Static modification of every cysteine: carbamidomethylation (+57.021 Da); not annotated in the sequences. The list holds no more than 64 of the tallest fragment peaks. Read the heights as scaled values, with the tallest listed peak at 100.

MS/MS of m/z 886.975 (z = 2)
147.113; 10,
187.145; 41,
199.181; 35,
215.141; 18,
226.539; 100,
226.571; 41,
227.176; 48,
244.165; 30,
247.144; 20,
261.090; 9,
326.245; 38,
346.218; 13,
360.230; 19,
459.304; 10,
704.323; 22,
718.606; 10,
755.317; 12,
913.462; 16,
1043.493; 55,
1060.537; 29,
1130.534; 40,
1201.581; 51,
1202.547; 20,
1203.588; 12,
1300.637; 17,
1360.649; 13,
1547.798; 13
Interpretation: IIVFVASPLEGQGADEK
Probability: 99%
Next best: none
Intensity explained: 48% | Bonds covered: 8 of 16 | Protein match: VWFA domain-containing protein (FOMPIDRAFT_1025962, S8DUU1)
Labelled peaks: 147.113: y1, 199.181: a2, 227.176: b2, 247.144: int(VF), 326.245: b3, 360.230: int(IVF), 704.323: y7, 1043.493: y10, 1130.534: y11, 1201.581: y12, 1300.637: y13

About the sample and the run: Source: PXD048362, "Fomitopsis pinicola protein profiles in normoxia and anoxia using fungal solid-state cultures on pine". The sample was obtained from Fomitopsis pinicola. The proteins underwent trypsin digestion. Acquisition was done on Orbitrap Exploris 480.